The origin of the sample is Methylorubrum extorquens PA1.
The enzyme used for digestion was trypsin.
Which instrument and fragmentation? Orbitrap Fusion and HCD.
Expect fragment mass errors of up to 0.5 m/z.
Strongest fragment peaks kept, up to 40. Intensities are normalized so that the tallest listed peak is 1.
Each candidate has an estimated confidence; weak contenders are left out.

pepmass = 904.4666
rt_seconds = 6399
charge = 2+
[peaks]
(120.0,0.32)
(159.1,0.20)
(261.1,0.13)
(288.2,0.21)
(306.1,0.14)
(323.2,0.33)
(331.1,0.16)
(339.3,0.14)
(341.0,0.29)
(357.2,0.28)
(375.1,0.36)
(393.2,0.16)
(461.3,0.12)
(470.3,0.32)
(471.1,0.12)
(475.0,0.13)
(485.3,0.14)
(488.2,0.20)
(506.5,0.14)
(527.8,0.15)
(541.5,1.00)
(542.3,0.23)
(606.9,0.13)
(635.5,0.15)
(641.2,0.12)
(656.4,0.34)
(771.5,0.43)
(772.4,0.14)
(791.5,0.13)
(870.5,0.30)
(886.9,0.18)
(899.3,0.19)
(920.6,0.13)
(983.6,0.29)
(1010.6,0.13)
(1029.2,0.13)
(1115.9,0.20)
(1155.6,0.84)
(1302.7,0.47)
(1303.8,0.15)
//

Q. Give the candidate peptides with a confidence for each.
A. SAFSLFGDLVDDPLGVR
Match confidence: 0.99

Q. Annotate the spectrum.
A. imm. F = 120.0 | b2 = 159.1 | b3-H2O = 288.2 | b3 = 306.1 | y3 = 331.1 | b4-H2O = 375.1 | b4 = 393.2 | b5-H2O = 488.2 | y5 = 541.5 | y5 isotope = 542.3 | y6 = 656.4 | y7 = 771.5 | y7 isotope = 772.4 | y8 = 870.5 | y9 = 983.6 | y11 = 1155.6 | y12 = 1302.7 | y12 isotope = 1303.8